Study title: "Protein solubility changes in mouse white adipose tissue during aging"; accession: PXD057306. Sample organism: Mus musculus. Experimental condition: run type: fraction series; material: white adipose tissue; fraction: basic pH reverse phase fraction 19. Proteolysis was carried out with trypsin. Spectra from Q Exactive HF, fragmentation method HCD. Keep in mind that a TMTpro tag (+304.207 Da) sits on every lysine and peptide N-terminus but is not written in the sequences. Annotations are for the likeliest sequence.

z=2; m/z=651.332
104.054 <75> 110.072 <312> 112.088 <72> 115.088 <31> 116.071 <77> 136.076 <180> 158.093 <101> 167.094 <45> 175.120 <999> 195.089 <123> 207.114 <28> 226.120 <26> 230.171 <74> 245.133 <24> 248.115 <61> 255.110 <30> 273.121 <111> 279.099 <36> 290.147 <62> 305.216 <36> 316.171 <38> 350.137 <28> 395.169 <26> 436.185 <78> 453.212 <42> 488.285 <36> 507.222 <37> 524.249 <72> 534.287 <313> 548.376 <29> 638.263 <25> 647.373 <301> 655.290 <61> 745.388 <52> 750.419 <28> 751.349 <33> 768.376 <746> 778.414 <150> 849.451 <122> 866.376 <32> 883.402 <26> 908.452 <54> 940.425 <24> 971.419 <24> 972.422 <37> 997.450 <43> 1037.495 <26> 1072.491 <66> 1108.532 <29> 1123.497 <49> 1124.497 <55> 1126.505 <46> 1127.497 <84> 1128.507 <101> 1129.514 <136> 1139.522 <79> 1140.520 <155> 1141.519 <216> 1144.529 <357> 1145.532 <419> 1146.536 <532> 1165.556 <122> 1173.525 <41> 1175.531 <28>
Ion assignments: 104.054 [immonium M], 112.088 [immonium R-NH3], 136.076 [immonium Y], 158.093 [y1-NH3], 175.120 [y1], 245.133 [int(LM)], 273.121 [y2-NH3], 279.099 [int(YD)], 290.147 [y2], 305.216 [intact tag], 316.171 [int(LMA)], 350.137 [int(AYD)], 436.185 [y3-NH3], 453.212 [y3], 507.222 [y4-NH3], 524.249 [y4], 534.287 [b3], 638.263 [y5-NH3], 647.373 [b4], 655.290 [y5], 750.419 [a5], 751.349 [y6-NH3], 768.376 [y6], 778.414 [b5], 849.451 [b6], 866.376 [y7-NH3], 883.402 [y7], 940.425 [y8]
Leading candidate: GGDLMAYDR (99%)
Elemental formula: C49[13C]7H89N13[15N]2O18S
Calculated mass: 1300.6406 Da
Backbone bonds with an ion: 8 of 8
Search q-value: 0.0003
Protein: Heterogeneous nuclear ribonucleoprotein K (Hnrnpk, P61979)
Position in protein: 317-325
Observed mass: 1300.649 Da
Residues whose order the peaks leave open: none